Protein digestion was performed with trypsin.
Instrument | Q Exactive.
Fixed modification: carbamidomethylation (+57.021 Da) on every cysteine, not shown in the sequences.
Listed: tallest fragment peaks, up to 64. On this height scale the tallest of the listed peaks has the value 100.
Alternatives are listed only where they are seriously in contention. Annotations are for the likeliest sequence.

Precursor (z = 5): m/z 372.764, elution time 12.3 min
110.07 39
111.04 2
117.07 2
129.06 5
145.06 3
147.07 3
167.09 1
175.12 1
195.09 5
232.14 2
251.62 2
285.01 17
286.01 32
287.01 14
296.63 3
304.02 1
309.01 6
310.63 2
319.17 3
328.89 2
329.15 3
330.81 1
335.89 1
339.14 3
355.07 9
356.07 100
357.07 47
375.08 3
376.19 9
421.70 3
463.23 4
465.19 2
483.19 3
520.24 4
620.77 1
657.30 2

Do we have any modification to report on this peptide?
No modifications to list.

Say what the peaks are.
110.07 = immonium H | 376.19 = y(4) | 195.09 = b(2) | 520.24 = y(6) | 463.23 = y(5) | 329.15 = y(7)²⁺ | 319.17 = y(3) | 339.14 = b(4) | 483.19 = b(6) | 421.70 = y(9)²⁺ | 465.19 = b(6)-H2O | 232.14 = y(2) | 310.63 = b(7)²⁺ | 657.30 = y(7) | 251.62 = y(6)-H2O²⁺ | 175.12 = y(1) | 620.77 = y(13)²⁺ | 167.09 = a(2)

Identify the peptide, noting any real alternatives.
HGSGSGHSSSHGQHGSGSGR - firm, 99%

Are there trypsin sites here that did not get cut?
Zero.

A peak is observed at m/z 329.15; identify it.
The ion observed at m/z 329.15 is y(7)²⁺. It represents the last 7 residues (HGSGSGR), charge 2+.

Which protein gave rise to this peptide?
Hornerin (HRNR, Q86YZ3, Homo sapiens), residues 2188 to 2207.